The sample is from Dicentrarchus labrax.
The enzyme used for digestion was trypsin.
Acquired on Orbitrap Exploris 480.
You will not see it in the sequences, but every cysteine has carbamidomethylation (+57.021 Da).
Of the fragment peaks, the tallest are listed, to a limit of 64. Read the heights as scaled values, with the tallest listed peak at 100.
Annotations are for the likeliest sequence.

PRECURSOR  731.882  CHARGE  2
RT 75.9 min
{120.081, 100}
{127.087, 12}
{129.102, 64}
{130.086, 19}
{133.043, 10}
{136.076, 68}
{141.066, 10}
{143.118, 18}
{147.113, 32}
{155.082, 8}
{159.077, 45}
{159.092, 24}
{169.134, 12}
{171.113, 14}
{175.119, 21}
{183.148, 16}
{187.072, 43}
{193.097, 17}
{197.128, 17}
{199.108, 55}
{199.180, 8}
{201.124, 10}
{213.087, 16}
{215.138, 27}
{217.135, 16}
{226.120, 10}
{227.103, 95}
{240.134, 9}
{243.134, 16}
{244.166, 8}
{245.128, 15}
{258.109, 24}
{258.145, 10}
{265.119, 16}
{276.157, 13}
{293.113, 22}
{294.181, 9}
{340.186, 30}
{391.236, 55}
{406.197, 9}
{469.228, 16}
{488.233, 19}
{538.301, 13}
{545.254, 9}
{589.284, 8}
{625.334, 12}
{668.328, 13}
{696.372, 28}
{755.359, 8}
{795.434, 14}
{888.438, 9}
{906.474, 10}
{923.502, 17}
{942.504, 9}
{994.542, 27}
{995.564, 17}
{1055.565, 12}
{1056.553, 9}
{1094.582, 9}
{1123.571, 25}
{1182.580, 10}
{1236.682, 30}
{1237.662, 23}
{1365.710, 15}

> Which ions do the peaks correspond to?
120.081 is imm(F), 129.102 is y1-H2O, 130.086 is y1-NH3, 141.066 is internal-AS-H2O, 143.118 is internal-VA-CO, 147.113 is y1, 159.077 is internal-AS, 171.113 is internal-VA, 199.108 is a2, 215.138 is internal-EL-CO, 217.135 is internal-FP-CO, 227.103 is b2, 240.134 is internal-VAS-H2O, 243.134 is internal-EL, 245.128 is internal-FP, 258.145 is internal-VAS, 294.181 is y2, 340.186 is b3, 391.236 is y3, 469.228 is b4, 538.301 is y4, 625.334 is y5, 668.328 is b6, 696.372 is y6, 795.434 is y7, 906.474 is y8-NH3, 923.502 is y8, 994.542 is y9, 1123.571 is y10, 1236.682 is y11, 1365.710 is y12

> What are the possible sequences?
PELEAQVASFPFK
Probability: 0.99

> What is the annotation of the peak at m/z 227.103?
The signal at m/z 227.103 corresponds to b2, namely the first 2 residues (PE), charge 1+.

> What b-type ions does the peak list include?
b2, b3, b4 and b6.

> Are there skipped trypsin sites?
Zero.